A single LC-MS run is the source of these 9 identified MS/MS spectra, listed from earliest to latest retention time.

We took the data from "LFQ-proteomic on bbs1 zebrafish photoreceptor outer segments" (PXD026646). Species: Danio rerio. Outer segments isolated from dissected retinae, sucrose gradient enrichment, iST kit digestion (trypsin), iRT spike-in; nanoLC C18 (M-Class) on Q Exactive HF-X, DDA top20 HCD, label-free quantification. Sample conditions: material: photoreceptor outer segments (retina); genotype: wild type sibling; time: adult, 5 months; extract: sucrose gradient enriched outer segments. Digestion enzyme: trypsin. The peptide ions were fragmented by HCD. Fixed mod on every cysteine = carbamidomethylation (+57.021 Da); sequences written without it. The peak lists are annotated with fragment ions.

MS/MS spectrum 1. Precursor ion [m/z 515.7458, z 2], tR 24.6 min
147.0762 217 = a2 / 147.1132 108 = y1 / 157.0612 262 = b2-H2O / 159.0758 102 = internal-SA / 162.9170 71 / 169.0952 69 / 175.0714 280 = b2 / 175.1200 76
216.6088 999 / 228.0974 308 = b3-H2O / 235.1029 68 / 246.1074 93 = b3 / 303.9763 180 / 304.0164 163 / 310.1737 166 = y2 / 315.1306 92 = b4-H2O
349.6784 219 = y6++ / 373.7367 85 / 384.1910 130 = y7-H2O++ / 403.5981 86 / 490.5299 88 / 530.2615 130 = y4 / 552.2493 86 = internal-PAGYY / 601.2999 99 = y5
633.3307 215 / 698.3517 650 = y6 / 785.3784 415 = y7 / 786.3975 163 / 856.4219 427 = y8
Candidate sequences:
#1 SSASPAGYYK	0.99
Explained intensity: 63%
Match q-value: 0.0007
Organism: Danio rerio

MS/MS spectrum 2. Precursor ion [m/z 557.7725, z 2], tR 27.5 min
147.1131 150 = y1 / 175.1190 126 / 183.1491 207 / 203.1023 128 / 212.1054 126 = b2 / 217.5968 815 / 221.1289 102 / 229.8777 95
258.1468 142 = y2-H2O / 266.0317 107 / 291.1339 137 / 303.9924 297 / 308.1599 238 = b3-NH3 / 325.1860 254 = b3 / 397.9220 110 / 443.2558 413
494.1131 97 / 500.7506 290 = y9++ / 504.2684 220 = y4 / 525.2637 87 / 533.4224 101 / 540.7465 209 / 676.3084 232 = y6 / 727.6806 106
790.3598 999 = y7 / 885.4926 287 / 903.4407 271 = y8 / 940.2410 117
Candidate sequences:
#1 NPLNGDVEEK	0.99
Explained intensity: 45%
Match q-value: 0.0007
Organism: Danio rerio

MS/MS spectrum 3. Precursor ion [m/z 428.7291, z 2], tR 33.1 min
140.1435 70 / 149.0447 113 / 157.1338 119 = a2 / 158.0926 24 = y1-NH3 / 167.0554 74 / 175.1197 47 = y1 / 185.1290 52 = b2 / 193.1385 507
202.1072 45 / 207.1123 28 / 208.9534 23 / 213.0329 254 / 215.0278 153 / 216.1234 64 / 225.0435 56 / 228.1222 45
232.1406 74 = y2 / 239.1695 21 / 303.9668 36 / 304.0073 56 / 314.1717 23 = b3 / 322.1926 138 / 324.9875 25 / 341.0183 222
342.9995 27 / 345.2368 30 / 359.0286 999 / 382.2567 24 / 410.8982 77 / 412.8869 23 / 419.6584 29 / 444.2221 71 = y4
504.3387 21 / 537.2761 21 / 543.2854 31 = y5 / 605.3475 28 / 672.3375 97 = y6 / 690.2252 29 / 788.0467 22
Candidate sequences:
#1 ALEVPDGR	0.90
Explained intensity: 14%
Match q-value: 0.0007
Organism: Danio rerio

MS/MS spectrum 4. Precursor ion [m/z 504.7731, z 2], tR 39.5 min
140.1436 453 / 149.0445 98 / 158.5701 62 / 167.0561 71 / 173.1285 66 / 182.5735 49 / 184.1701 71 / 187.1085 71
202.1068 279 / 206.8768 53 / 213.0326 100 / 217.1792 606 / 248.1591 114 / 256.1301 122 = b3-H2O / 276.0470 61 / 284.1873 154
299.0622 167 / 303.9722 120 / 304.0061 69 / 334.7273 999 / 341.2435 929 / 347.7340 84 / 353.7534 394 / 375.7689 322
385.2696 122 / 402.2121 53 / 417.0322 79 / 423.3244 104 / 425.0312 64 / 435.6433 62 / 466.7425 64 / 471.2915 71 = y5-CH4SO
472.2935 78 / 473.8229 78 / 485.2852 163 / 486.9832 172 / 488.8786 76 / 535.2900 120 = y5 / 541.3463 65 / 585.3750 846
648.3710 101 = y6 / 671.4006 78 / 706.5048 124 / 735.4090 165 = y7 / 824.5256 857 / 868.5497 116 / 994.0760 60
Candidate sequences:
#1 SSVSLGAM(ox)LK	0.90
Explained intensity: 6%
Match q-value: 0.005
Organism: Danio rerio

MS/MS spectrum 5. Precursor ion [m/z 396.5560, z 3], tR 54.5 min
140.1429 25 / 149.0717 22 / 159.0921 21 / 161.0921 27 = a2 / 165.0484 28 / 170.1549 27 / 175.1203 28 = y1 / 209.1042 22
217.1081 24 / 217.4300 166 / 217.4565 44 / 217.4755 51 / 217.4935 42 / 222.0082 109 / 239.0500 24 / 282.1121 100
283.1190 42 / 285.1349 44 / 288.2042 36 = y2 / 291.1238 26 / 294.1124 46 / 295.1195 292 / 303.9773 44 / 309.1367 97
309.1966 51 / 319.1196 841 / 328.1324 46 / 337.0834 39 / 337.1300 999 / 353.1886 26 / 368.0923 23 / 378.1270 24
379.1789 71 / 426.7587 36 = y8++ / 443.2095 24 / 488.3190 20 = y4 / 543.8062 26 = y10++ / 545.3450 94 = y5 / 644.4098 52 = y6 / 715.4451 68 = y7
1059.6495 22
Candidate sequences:
#1 TSFHAVGSILR	0.90
Explained intensity: 10%
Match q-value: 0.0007
Organism: Danio rerio

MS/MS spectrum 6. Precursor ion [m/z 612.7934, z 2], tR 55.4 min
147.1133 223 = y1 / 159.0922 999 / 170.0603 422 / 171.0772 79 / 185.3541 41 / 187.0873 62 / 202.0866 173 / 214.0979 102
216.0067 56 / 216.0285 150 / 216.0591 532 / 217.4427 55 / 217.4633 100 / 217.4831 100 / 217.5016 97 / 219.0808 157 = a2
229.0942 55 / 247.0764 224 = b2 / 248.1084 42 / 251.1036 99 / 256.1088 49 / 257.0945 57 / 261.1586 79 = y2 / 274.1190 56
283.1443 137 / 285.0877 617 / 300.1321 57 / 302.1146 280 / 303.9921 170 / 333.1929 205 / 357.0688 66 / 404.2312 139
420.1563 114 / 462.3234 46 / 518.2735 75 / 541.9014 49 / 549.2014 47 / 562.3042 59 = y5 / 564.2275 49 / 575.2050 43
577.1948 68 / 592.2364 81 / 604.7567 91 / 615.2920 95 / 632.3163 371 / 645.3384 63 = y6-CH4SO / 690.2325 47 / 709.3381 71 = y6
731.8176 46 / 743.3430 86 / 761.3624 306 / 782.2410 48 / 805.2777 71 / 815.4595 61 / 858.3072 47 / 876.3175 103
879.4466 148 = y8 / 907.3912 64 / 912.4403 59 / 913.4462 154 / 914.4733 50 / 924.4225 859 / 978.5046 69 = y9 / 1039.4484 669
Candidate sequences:
#1 DMVAVM(ox)MAVNK	0.85
Explained intensity: 11%
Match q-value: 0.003
Organism: Danio rerio
Looks chimeric with: WDYENNAWK/2 at m/z 613.27, with b2 302.1146, y2 333.1929, y3 404.2312, y4 518.2735, y5 632.3163, y6 761.3624, y7 924.4225, y8 1039.4484

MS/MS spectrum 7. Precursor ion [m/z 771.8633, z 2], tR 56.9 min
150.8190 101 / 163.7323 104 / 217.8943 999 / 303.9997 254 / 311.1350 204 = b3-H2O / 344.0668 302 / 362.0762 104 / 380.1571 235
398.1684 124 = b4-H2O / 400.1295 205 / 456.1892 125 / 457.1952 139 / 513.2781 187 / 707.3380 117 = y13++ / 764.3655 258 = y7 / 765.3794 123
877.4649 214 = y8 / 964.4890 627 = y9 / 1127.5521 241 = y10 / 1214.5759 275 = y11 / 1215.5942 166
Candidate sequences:
#1 EAQSYSLNAAEGFR	0.90
Explained intensity: 40%
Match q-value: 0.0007
Organism: Danio rerio

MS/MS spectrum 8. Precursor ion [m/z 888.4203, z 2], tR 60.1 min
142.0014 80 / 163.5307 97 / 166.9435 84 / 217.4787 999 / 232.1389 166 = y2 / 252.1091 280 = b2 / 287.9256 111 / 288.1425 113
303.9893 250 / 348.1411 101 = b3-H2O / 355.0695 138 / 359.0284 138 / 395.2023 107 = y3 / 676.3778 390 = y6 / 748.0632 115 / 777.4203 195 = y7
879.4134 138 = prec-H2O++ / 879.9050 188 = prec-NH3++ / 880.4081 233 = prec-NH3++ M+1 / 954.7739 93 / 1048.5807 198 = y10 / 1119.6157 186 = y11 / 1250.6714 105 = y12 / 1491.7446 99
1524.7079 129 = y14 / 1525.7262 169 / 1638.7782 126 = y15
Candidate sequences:
#1 HNNCMASALTPAIYGR	0.99
Explained intensity: 51%
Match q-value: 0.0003
Organism: Danio rerio

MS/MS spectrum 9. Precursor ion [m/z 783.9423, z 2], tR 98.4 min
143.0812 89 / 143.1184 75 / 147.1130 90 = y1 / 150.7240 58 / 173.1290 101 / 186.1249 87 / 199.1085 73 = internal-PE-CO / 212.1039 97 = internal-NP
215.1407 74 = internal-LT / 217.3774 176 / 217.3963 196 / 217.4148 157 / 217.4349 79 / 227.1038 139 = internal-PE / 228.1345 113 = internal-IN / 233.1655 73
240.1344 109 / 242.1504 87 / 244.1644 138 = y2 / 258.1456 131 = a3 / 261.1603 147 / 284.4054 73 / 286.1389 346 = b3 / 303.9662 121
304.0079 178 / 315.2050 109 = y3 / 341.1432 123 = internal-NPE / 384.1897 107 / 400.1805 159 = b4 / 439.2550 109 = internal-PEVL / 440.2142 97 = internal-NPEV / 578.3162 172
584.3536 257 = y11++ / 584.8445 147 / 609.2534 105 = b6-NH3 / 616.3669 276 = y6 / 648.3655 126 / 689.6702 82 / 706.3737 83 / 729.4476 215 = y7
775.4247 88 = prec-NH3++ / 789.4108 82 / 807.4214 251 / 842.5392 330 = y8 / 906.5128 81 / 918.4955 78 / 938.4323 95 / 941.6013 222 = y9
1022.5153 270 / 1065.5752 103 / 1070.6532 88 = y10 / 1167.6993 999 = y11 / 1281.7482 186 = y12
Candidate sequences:
#1 DGINPEVLISLTAPK	0.99
Explained intensity: 57%
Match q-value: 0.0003
Organism: Danio rerio